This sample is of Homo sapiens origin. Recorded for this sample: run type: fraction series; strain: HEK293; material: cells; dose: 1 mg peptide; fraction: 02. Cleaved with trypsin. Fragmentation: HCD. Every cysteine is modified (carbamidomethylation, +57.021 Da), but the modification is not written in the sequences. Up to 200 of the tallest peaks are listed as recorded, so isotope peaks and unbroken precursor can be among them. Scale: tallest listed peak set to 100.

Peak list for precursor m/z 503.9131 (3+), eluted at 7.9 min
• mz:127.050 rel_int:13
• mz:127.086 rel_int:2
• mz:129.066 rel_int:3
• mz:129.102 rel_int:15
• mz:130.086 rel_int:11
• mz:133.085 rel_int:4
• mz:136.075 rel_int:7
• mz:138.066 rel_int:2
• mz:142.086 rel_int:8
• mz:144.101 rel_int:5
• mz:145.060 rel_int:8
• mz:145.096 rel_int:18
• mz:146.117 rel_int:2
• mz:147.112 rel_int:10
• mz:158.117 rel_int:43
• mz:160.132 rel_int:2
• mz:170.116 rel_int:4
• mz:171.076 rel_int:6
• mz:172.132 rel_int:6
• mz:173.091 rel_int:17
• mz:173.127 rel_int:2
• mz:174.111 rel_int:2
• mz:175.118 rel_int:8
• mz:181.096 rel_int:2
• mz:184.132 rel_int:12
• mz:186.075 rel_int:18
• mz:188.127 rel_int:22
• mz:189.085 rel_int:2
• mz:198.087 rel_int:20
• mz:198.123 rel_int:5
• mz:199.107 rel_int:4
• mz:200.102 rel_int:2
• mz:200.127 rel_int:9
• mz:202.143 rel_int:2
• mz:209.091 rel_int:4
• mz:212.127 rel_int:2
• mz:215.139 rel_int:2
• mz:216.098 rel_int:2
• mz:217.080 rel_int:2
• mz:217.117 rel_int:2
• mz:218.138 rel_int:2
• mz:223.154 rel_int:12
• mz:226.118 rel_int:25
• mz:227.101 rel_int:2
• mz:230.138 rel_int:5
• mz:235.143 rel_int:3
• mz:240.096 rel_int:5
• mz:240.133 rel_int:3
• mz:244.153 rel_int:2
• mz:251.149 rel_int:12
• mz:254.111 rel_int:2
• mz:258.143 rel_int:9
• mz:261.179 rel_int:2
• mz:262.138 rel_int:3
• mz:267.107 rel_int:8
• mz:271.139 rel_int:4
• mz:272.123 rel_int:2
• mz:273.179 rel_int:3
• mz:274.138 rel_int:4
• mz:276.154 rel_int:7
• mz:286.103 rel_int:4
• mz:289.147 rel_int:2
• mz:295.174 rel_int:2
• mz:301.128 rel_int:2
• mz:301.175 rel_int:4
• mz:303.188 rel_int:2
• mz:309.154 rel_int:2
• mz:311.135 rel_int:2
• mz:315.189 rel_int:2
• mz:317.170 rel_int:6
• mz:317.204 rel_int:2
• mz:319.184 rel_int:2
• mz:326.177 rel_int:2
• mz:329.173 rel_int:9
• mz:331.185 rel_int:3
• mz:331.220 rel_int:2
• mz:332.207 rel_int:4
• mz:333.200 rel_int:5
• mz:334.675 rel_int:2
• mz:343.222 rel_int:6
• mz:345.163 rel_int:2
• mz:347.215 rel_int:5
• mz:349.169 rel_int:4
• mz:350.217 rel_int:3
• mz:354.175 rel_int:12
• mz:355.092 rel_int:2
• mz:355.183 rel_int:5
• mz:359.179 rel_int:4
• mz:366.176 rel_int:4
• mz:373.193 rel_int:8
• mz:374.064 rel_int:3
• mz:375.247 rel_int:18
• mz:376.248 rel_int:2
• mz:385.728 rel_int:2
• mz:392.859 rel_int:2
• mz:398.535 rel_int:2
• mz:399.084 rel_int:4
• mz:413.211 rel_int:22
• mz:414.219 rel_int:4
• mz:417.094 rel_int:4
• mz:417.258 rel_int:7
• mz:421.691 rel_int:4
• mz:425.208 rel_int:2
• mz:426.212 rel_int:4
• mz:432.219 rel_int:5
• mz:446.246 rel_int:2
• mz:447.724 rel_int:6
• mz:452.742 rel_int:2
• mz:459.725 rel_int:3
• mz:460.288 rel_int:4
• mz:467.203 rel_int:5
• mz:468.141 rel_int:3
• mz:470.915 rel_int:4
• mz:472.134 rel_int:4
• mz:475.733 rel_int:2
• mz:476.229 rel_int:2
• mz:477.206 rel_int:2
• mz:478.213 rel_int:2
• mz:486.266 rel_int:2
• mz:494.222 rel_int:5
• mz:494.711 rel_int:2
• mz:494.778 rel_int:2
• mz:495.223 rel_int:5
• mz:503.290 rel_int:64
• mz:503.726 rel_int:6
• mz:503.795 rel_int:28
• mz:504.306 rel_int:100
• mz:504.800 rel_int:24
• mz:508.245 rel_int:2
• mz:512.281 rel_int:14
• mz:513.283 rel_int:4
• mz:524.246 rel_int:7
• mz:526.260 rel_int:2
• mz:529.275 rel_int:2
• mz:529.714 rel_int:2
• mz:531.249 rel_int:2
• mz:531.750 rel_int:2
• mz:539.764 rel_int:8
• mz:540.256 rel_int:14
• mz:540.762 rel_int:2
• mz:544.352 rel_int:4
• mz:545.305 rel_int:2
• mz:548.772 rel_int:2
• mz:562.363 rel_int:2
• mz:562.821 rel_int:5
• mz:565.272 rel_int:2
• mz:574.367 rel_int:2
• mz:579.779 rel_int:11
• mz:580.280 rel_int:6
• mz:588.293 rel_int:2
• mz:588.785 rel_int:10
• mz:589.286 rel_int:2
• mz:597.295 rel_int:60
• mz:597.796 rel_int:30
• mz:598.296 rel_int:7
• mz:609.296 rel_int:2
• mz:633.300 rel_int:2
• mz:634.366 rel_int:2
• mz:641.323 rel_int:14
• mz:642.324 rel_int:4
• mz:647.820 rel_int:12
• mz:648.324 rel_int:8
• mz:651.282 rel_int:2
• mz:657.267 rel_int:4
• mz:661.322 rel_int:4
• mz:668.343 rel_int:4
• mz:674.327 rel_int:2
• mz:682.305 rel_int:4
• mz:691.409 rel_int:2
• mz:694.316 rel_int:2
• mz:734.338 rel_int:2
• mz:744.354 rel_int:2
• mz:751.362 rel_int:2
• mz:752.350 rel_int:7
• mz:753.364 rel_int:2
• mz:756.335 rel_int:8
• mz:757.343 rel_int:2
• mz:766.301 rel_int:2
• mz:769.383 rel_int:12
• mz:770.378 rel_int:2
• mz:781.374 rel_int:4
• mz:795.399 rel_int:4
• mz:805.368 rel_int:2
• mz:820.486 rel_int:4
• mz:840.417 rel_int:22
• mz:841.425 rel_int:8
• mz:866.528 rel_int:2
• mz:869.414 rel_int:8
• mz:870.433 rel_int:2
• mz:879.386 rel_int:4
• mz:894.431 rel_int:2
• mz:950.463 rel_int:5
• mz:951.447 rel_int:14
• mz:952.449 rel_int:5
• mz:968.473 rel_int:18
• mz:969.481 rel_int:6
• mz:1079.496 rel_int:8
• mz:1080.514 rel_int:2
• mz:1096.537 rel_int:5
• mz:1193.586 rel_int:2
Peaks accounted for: y1 +K = 147.112; y2 +E = 276.154; y3 +H = 413.211; y4 +V = 512.281; y5 +E = 641.323; y6 +Q = 769.383; y7 +A = 840.417; y8 +Q = 968.473; y9 +Q = 1096.537; y9++ = 548.772; y10 +P = 1193.586; y10++ = 597.295; y10+++ = 398.535; y11++ +T = 647.820; y11+++ = 432.219; b1 +(carb)-T = 145.060; b2 +A = 216.098; b8 = 869.414; b12++ = 682.305; y1-H2O = 129.102; y1-NH3 = 130.086; y2-H2O = 258.143; y6-H2O = 751.362; y6-NH3 = 752.350; y8-H2O = 950.463; y8-NH3 = 951.447; y8-H2O++ = 475.733; y8-NH3++ = 476.229; y9-H2O++ = 539.764; y9-NH3++ = 540.256; y10-H2O++ = 588.293; y10-NH3++ = 588.785; y12-H2O++ = 674.327; b2-H2O = 198.087; b5-H2O = 524.246; b10-H2O = 1079.496; a3 = 289.147; internal PQQ = 354.175; internal EVH = 366.176; y3 iso1 = 414.219; y4 iso1 = 513.283; y9-NH3++ iso1 = 540.762; y10-NH3++ iso1 = 589.286; y10++ iso1 = 597.796; y10++ iso2 = 598.296; y5 iso1 = 642.324; y11++ iso1 = 648.324; y7 iso1 = 841.425; y8-NH3 iso1 = 952.449; y8 iso1 = 969.481
Peptide matches:
1) (carb)-TATPQQAQEVHEK (very high, 99%)
Modified residues: carbamylation on the N-terminus
Elemental formula: C62H100N20O24
Backbone bonds with an ion: 12 of 12
Neutral mass: 1508.717 Da
Residues the ladder does not order: none